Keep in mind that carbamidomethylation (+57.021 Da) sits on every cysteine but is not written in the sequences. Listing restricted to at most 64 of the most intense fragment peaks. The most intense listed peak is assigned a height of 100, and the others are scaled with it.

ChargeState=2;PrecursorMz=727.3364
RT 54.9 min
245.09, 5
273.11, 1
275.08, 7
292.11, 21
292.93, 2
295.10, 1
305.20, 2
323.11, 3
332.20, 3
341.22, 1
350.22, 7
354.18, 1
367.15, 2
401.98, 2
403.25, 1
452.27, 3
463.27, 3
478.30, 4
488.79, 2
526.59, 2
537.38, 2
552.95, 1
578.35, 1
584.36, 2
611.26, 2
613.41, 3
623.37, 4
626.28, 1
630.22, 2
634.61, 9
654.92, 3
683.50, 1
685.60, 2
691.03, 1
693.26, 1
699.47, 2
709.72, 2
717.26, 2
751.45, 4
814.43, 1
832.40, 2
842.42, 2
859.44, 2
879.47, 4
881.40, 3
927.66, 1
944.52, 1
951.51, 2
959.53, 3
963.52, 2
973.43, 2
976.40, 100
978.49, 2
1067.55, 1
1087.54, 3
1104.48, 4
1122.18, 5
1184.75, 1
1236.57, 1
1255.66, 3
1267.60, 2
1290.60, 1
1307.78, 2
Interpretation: SVYQPQQCMNAK - near certain, 99%
Modified residues: only the fixed ones; Molecular formula: C60H96N18O20S2; Mass error: +6.4 ppm; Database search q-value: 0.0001; Protein: 2,4-dihydroxyhept-2-ene-1,7-dioic acid aldolase, putative (CGC20_26285, A0A3S7WZB1); Position in protein: 121-132; Measured neutral mass: 1452.658 Da; Order not shown by the fragments: S1-V2, M9-K12
Identified fragments:
350.22  b3
463.27  y4
478.30  b4
488.79  y8 2+
623.37  y5
634.61  y10 2+
751.45  y6
879.47  y7
959.53  y8-NH3
976.40  y8
1087.54  y9-NH3
1267.60  y10

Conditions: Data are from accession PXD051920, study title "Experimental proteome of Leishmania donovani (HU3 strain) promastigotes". Origin (species): Leishmania donovani. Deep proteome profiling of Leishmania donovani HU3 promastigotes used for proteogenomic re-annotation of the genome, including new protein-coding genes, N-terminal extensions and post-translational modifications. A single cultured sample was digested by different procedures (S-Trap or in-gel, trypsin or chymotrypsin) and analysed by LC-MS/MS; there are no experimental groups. Experimental condition: strain: HU3; material: promastigote cells; time: mid-logarithmic growth phase; medium: RPMI with 10% fetal bovine serum and hemin. The digesting enzyme was trypsin. Run on LTQ Orbitrap Velos. Fragments were measured at unit resolution, so match them within 0.5 m/z.